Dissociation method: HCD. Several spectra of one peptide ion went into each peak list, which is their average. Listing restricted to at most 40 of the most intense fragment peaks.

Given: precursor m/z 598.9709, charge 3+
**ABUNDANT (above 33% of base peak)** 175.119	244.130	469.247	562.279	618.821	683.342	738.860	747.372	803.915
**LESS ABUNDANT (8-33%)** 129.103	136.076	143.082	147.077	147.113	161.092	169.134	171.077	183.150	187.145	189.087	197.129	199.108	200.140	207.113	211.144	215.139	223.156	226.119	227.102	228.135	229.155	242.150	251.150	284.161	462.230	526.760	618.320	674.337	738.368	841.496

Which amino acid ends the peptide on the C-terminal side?
R, that is, arginine.

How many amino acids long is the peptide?
16 residues long.

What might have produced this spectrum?
  STLQELADRYGVSAER, probability 0.99

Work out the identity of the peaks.
175.119 y1+, 462.230 y4+, 618.320 y6+, 469.247 y8++, 526.760 y9++, 562.279 y10++, 618.821 y11++, 683.342 y12++, 747.372 y13++, 803.915 y14++, 189.087 b2+, 674.337 y12-H2O++, 738.368 y13-H2O++, 738.860 y13-NH3++, 171.077 b2-H2O+, 284.161 b3-H2O+, 161.092 a2+, 187.145 int. TL-CO, 197.129 int. TL-H2O, 215.139 int. TL, 226.119 int. GVS-H2O, 242.150 int. LQ, 244.130 int. GVS, 136.076 Y immonium

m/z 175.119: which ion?
At m/z 175.119: y1+, corresponding to the last residue (R), charge 1+.

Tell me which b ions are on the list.
b2.

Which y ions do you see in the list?
y1, y4, y6, y8, y9, y10, y11, y12, y13 and y14.

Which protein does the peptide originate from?
RNA polymerase sigma factor RpoH (rpoH, P0AGB3), residues 251 to 266.